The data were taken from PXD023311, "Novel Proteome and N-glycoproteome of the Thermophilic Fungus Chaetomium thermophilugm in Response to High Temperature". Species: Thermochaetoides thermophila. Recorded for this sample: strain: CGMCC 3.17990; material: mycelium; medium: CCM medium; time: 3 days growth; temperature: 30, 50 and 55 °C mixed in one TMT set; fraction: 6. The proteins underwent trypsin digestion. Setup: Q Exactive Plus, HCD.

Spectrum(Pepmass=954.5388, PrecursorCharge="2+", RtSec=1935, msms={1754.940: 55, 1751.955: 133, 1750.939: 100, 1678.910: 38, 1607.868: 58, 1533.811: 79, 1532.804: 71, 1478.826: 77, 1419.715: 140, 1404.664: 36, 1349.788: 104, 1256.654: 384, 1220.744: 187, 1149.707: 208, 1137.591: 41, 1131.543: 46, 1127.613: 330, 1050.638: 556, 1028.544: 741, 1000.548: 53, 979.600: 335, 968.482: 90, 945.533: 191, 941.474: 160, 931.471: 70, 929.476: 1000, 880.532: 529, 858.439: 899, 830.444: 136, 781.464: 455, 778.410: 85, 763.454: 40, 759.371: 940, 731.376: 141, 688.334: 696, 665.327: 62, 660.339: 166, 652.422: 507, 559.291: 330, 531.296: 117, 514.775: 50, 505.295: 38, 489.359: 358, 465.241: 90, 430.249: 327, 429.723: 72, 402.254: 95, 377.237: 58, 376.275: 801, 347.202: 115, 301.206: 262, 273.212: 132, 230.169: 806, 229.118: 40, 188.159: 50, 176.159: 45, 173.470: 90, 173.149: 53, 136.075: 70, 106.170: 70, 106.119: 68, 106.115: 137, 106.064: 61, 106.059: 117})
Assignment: [TMT6plex]-AEEEAVAVVEYIK[TMT6plex] [confident, 99%]
PTMs: a TMT 6/10/11-plex tag on the N-terminus and a TMT 6/10/11-plex tag on K13
Monoisotopic mass: 1907.0657 Da
Matched intensity: 86%
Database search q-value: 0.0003
Source protein: Dihydrolipoamide dehydrogenase (CTHT_0048590, G0SB20)
Protein positions: 362-374
Organism: Chaetomium thermophilum
Measured neutral mass: 1907.063 Da
Ions assigned:
Imm-Y: 136.08
int(VE): 229.12
cleaved tag: 230.17
a1: 273.21
b1: 301.21
y1: 376.28
a2: 402.25
b2: 430.25
y2: 489.36
a3: 531.30
b3: 559.29
y3: 652.42
a4: 660.34
b4: 688.33
a5: 731.38
b5: 759.37
y4-H2O: 763.45
y4: 781.46
a6: 830.44
b6: 858.44
y5: 880.53
b7: 929.48
precursor-H2O(2+): 945.53
y6: 979.60
a8: 1000.55
b8: 1028.54
y7: 1050.64
b9: 1127.61
y8: 1149.71
y9: 1220.74
b10: 1256.65
y10: 1349.79
b11: 1419.72
y11: 1478.83
b12: 1532.80
b12 M+1: 1533.81
y12: 1607.87